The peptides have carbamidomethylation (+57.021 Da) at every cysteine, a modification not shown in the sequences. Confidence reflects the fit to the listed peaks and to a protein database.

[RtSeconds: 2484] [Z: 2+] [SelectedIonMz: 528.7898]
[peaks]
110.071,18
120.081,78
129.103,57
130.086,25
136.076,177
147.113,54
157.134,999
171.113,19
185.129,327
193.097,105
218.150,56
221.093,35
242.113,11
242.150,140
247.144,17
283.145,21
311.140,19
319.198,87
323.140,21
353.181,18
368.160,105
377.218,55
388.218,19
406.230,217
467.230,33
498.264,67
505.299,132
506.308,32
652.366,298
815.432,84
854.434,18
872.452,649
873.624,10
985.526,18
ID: ALGYFVSTAK - 99%
PTMs: none | Elemental formula: C50H77N11O14 | Precursor error: -0.1 ppm
Annotation:
y1: 147.113
y2: 218.150
y3: 319.198
y4: 406.230
y5: 505.299
y6: 652.366
y7: 815.432
y8: 872.452
b2: 185.129
b3: 242.150
y1-H2O: 129.103
y1-NH3: 130.086
y4-H2O: 388.218
y8-H2O: 854.434
a2: 157.134
int(LG): 171.113
int(GY-CO): 193.097
int(GY): 221.093
int(FV): 247.144
int(YF-CO): 283.145
int(YF): 311.140
int(GYF): 368.160
int(GYFV): 467.230
imm F: 120.081
imm Y: 136.076

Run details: organism=Homo sapiens. Fragmentation used: HCD.